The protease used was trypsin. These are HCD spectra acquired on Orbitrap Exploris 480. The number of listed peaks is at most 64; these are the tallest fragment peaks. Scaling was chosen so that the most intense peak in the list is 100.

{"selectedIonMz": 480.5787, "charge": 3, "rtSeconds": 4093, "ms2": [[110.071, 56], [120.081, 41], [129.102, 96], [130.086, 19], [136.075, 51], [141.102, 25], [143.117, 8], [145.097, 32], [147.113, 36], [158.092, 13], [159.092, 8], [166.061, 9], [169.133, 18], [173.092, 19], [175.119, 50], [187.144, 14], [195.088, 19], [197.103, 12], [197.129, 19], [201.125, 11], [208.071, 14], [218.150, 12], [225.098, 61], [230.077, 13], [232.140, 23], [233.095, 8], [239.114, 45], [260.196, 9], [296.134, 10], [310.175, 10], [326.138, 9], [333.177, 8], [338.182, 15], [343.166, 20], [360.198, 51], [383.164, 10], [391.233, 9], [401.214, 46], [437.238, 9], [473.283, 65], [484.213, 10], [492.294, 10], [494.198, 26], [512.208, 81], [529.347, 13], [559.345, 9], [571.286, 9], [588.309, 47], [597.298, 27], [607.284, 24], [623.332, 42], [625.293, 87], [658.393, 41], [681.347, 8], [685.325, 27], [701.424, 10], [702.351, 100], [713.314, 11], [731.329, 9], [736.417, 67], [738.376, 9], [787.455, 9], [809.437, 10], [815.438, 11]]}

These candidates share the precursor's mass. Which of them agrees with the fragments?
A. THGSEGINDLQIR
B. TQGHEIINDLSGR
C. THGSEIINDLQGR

Select C (THGSEIINDLQGR).

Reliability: very strong, 99%
Fragment annotation:
| m/z | ion |
|---|---|
| 110.071 | imm(H) |
| 158.092 | y1-NH3 |
| 175.119 | y1 |
| 195.088 | internal HG |
| 230.077 | internal ND |
| 232.140 | y2 |
| 239.114 | b2 |
| 296.134 | b3 |
| 360.198 | y3 |
| 383.164 | b4 |
| 473.283 | y4 |
| 484.213 | a5 |
| 494.198 | b5-H2O |
| 512.208 | b5 |
| 571.286 | y5-NH3 |
| 588.309 | y5 |
| 597.298 | a6 |
| 607.284 | b6-H2O |
| 625.293 | b6 |
| 685.325 | y6-NH3 |
| 702.351 | y6 |
| 738.376 | b7 |
| 815.438 | y7 |